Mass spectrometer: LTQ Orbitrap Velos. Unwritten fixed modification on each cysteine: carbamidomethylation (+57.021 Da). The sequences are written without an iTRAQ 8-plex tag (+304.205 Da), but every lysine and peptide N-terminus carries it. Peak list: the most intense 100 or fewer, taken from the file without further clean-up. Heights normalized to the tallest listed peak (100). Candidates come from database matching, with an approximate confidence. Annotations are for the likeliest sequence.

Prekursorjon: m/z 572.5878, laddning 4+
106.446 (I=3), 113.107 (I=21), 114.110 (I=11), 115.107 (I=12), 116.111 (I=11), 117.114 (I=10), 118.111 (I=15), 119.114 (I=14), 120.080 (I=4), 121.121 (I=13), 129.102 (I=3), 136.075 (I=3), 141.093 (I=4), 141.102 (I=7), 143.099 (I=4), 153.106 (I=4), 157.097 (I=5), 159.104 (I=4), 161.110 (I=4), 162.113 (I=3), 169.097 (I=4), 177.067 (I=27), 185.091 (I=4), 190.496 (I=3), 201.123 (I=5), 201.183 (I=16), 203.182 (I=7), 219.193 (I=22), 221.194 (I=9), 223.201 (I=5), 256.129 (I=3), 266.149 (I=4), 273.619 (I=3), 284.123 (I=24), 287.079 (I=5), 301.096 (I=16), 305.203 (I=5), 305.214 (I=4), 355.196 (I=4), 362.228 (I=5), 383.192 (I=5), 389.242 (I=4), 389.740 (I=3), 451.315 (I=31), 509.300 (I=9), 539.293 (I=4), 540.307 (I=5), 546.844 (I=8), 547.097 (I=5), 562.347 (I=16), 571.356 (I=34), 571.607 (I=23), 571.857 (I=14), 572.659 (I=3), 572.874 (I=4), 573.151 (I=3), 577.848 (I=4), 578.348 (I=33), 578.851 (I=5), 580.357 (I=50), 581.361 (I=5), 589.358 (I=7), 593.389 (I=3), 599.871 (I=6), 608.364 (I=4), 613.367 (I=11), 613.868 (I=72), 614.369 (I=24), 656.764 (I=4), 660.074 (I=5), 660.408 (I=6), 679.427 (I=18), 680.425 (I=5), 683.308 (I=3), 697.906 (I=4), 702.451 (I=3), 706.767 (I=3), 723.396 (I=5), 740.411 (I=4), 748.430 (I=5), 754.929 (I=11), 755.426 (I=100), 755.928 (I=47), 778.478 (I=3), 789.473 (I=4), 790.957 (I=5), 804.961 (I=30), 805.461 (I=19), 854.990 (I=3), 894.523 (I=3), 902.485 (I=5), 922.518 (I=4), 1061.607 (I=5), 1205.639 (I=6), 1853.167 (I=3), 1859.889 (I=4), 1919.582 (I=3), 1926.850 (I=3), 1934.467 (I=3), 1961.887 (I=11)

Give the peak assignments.
451.315 y1+ | 580.357 y2+ | 679.427 y3+ | 778.478 y4+ | 1061.607 y7+ | 362.228 b1+ | 509.300 b2+ | 608.364 b3+ | 723.396 b4+ | 578.348 b5++ | 613.868 b6++ | 697.906 b8++ | 755.426 b9++ | 804.961 b10++ | 562.347 y2-H2O+ | 141.102 int(AP-CO) | 169.097 int(AP) | 284.123 int(PAD) | 383.192 int(PADV) | 305.214 tag ion | 113.107 reporter ion | 114.110 reporter ion | 115.107 reporter ion | 116.111 reporter ion | 117.114 reporter ion | 118.111 reporter ion | 119.114 reporter ion | 121.121 reporter ion | 578.851 b5++ 13C | 581.361 y2+ 13C | 614.369 b6++ 13C | 680.425 y3+ 13C | 755.928 b9++ 13C | 805.461 b10++ 13C

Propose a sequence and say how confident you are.
  GFVDKAPADVVEK: almost certain

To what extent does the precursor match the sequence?
The theoretical m/z is 572.5911, which gives an error of -5.7 ppm.

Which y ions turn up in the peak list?
y1, y2, y3, y4 and y7.

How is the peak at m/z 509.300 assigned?
At m/z 509.300 the ion is b2+, which denotes the first 2 residues (GF), charge 1+.